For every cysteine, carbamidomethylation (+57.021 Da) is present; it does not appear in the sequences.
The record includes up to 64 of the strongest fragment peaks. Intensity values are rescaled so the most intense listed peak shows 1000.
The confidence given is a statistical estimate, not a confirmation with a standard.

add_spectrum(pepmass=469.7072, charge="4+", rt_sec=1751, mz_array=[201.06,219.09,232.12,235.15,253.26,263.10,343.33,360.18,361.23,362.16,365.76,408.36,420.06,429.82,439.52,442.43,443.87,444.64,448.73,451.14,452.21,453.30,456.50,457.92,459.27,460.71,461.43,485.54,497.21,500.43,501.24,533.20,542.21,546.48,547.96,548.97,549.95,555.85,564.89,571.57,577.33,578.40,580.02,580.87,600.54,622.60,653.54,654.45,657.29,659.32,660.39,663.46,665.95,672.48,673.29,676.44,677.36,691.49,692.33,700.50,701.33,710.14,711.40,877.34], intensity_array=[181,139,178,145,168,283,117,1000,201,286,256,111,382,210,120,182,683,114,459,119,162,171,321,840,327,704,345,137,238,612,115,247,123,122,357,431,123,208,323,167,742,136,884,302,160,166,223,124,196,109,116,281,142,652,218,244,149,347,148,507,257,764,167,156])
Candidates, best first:
* YANAIGSAELAESSVQGR + an iron(III) ion in place of three protons (+52.911 Da) (site open), 0.90
Protein match: PspA protein (pspA, P9WHP5)
Ion assignments: y2+ at 232.12, y3+ at 360.18, y4+ at 459.27, y7++ at 408.36, y8++ at 443.87, y9++ at 500.43, y10++ at 564.89, y11++ at 600.54, y13++ at 672.48, b2+ at 235.15, b4+ at 420.06, b5+ at 533.20, b9+ at 877.34, b9++ at 439.52, b13++ at 665.95, b7-H2O+ at 659.32, b14-H2O++ at 700.50, y3+ isotope at 361.23

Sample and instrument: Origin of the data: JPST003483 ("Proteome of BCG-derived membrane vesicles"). organism=Mycobacterium tuberculosis variant bovis BCG. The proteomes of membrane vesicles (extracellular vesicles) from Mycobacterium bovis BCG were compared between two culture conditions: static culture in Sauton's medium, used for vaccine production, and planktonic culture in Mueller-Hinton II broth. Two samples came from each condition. Recorded for this sample: strain: BCG; material: membrane vesicles; extract: SDS-PAGE in-gel tryptic digest. Cleaved with trypsin. The data come from LTQ Orbitrap Velos Pro. Fragment tolerance: 0.5 m/z.